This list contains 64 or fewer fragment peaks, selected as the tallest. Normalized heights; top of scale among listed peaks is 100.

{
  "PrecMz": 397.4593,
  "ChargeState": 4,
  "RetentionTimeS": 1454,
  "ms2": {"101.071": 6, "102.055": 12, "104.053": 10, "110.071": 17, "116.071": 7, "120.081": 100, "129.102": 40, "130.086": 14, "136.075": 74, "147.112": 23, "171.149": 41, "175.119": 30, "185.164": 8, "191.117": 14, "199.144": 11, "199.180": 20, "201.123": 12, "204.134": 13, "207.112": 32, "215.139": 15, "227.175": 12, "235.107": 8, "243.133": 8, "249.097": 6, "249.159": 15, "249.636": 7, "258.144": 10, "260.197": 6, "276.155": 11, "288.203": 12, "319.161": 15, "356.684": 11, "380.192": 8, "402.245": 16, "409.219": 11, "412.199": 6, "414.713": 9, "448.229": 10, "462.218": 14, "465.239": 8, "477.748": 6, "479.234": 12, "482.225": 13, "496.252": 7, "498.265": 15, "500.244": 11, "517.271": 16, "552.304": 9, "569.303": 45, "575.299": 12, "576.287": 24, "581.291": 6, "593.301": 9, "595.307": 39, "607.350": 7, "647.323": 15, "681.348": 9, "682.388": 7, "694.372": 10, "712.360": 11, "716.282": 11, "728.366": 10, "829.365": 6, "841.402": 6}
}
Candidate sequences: {"KLADRDEEIDNLR": 0.90}
Monoisotopic mass: 1585.8060 Da
Precursor mass error: +1.3 ppm
Intensity explained: 12%
Observed mass: 1585.808 Da
Fragment ions: imm(E) = 102.055, y1 = 175.119, y2 = 288.203, y3 = 402.245, b7 2+ = 414.713, b8 2+ = 479.234, y4-NH3 = 500.244, y4 = 517.271

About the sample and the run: The sample was prepared from Actinia fragacea. Digestion protease: trypsin. Instrument | Q Exactive HF.